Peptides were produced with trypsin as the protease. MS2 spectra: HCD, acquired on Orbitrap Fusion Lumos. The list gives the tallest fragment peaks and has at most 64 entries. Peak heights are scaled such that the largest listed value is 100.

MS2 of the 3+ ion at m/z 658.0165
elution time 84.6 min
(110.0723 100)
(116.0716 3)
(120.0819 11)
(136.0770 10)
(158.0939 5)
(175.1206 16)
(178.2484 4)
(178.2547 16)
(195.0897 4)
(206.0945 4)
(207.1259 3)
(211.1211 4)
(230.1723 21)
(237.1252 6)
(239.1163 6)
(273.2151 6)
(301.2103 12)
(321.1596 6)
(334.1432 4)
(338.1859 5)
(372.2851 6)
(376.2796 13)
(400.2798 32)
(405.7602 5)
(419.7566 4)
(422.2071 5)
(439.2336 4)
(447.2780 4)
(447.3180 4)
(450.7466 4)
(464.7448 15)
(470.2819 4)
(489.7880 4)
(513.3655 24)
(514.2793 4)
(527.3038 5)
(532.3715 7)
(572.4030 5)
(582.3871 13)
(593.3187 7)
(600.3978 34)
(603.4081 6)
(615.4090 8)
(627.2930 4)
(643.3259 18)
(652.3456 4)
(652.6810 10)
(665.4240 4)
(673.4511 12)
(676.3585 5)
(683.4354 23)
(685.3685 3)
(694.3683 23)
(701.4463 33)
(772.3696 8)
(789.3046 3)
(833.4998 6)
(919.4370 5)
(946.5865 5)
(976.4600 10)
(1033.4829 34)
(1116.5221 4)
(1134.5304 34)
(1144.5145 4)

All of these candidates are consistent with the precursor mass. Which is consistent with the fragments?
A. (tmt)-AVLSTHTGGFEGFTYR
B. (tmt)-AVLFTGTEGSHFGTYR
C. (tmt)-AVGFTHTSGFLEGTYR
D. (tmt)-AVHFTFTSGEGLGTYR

Option A, (tmt)-AVLSTHTGGFEGFTYR. Matches among the b and y ions: 17 for A, 7 for B, 5 for C and 5 for D.

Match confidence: 0.99
Peaks accounted for: 110.0723 [imm(H)], 120.0819 [imm(F)], 136.0770 [imm(Y)], 158.0939 [y1-17], 175.1206 [y1], 211.1211 [internal-TH-28], 230.1723 [whole tag], 239.1163 [internal-TH], 273.2151 [a1], 301.2103 [b1], 321.1596 [y2-17], 334.1432 [internal-GFE], 338.1859 [y2], 372.2851 [a2], 400.2798 [b2], 419.7566 [b6^2], 422.2071 [y3-17], 439.2336 [y3], 470.2819 [b7^2], 489.7880 [b8-18^2], 513.3655 [b3], 527.3038 [b9^2], 572.4030 [a4], 582.3871 [b4-18], 600.3978 [b4], 627.2930 [y11-18^2], 643.3259 [y5], 652.3456 [precursor-17^3], 673.4511 [a5], 683.4354 [b5-18], 701.4463 [b5], 772.3696 [y6], 919.4370 [y7], 976.4600 [y8], 1033.4829 [y9], 1116.5221 [y10-18], 1134.5304 [y10]